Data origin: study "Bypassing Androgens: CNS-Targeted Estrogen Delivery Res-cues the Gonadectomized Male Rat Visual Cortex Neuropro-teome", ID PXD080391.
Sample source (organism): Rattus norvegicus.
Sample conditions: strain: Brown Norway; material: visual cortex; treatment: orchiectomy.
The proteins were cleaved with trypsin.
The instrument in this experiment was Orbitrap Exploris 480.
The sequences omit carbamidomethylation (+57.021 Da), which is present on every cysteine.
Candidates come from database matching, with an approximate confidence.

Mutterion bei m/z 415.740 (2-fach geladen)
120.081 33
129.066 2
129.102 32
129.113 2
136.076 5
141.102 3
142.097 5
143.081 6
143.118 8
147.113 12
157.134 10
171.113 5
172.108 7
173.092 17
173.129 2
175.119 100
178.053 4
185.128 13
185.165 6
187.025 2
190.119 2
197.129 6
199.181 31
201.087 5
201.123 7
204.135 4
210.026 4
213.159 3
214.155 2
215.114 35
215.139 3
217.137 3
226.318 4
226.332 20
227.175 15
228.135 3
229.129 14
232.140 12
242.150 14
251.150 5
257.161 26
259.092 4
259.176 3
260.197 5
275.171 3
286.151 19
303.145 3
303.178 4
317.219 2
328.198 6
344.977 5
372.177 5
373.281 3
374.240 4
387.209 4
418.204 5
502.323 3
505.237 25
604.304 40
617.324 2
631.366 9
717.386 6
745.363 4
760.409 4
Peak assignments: 175.119 y1, 232.140 y2, 418.204 y4, 505.237 y5, 604.304 y6, 717.386 y7, 227.175 b2, 215.114 y2-NH3, 199.181 a2, 185.165 internal LV-CO, 213.159 internal LV, 129.113 R immonium
Top candidate: LLVSGEGR, 99%
Formula: C35H63N11O12
Calculated monoisotopic mass: 829.4658 Da
Species: Rattus norvegicus
Order not shown by the fragments: G5-E6